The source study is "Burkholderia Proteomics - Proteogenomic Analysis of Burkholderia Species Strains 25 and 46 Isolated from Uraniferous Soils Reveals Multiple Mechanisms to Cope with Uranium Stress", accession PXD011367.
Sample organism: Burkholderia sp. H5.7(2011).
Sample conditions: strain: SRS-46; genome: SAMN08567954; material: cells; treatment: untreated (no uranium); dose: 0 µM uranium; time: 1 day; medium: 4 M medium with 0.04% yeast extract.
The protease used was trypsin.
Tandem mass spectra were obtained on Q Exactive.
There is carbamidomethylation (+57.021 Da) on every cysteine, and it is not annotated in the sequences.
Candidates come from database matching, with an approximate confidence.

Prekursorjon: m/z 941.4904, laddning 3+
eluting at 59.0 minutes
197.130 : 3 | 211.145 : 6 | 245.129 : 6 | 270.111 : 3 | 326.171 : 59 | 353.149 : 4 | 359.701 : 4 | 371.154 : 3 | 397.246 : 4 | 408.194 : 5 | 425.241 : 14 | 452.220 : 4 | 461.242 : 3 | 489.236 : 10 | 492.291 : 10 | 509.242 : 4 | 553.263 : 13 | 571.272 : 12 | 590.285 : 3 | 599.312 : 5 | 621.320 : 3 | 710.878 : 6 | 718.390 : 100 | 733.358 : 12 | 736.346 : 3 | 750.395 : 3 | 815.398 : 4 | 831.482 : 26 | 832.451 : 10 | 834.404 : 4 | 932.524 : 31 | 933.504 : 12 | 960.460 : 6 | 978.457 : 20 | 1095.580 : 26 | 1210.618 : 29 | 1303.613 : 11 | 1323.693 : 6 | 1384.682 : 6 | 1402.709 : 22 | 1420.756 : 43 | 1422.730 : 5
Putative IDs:
* GPDTVTPFYPLDVPLDYTLPEFGIR (confident, 99%)
Formula: C134H196N28O39 | Monoisotopic mass: 2821.4214 Da | Precursor mass error: +9.9 ppm | Matched intensity: 91% | Bond coverage: 14 of 24 | Protein match: 23S rRNA (uracil(1939)-C(5))-methyltransferase RlmD (rlmD, A0A102HPR6)
What each peak is:
* 718.390 = y6
* 326.171 = int PLD
* 1420.756 = y12
* 932.524 = y8
* 1210.618 = y10
* 1095.580 = y9
* 831.482 = y7
* 1402.709 = b13
* 978.457 = b9
* 425.241 = int PLDV
* 553.263 = b6-H2O
* 571.272 = b6
* 733.358 = int PFYPLD
* 1303.613 = b12
* 492.291 = y4
* 489.236 = int YPLD
* 211.145 = int PL
* 245.129 = int PF
* 960.460 = b9-H2O
* 710.878 = y12^2+
* 1323.693 = y11
* 1384.682 = b13-H2O
* 408.194 = int PFY
* 353.149 = b4-H2O
* 452.220 = b5-H2O
* 509.242 = int TPFY
* 815.398 = b8
* 359.701 = y6^2+
* 590.285 = int PLDYT
* 371.154 = b4
* 197.130 = int VP
* 270.111 = b3